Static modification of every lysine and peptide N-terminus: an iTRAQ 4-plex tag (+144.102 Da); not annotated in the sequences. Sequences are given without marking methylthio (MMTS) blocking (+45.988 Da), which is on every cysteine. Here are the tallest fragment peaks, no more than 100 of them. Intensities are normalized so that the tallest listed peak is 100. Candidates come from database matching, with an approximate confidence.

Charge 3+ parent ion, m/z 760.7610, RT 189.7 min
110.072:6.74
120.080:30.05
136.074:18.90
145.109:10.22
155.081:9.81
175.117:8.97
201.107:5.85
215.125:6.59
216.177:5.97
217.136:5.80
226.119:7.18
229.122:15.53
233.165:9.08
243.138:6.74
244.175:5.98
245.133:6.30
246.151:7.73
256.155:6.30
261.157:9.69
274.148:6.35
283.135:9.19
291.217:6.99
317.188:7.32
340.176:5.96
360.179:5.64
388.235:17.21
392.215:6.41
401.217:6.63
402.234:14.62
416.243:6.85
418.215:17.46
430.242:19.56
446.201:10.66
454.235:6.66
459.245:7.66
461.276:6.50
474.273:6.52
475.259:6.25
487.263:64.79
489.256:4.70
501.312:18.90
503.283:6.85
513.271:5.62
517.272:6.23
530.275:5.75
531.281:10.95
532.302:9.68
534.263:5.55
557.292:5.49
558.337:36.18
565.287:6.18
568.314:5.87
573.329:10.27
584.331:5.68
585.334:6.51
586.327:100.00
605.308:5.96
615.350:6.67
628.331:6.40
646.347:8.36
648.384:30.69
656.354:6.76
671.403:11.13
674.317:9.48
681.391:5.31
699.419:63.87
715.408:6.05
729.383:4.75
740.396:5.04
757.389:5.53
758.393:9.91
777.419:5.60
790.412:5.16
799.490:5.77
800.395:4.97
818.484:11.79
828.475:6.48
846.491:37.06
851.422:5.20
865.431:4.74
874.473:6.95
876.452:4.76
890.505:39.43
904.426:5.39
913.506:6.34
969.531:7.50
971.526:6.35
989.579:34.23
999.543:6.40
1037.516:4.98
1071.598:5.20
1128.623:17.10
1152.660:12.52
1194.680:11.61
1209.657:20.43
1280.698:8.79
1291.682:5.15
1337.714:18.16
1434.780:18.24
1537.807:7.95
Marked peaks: b5 at 586.327, b4 at 487.263, b6 at 699.419, y8 at 890.505, b7 at 846.491, a5 at 558.337, y9 at 989.579, y6 at 648.384, imm F at 120.080, y11 at 1209.657, b3 at 430.242, imm Y at 136.074, y5 at 501.312, y14 at 1434.780, y13 at 1337.714, y4 at 388.235, b11 at 1128.623, y10 at 1152.660, a7 at 818.484, int PGAGY at 446.201, whole tag at 145.109, int PG at 155.081, y1 at 175.117, y12 at 1280.698, y3 at 317.188, int PGA at 226.119, int ELFL at 503.283, b7-H2O at 828.475, b1 at 244.175, b5-H2O at 568.314, b10 at 1071.598, b12 at 1291.682
Sequence: VGEGVIFPGAGYVELFLAAAR
Match probability: 99%
Modifications: only the fixed ones
Formula: C105[13C]3H166N25[15N]O28
Error: +7.7 ppm
Intensity explained: 59%
Backbone bonds with an ion: 17 of 20
Protein: Type I polyketide synthase (DN052_11300, A0A2W1KGV0)
Neutral mass: 2279.261 Da
Stretches of unproven order: G2-E3, E14-L15

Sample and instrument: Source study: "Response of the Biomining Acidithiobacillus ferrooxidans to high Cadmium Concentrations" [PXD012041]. Biological source: Acidithiobacillus ferrooxidans ATCC 53993. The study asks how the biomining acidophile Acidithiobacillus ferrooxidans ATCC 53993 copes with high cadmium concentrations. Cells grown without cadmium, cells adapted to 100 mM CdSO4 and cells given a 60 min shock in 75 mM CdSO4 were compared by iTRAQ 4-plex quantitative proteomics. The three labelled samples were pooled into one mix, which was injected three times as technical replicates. Experimental condition: strain: ATCC 53993; material: cells; itraq mix: control (114), adapted to 100 mM CdSO4 (115), 60 min shock in 75 mM CdSO4 (116). Cleavage enzyme: trypsin. These spectra were measured on TripleTOF 5600.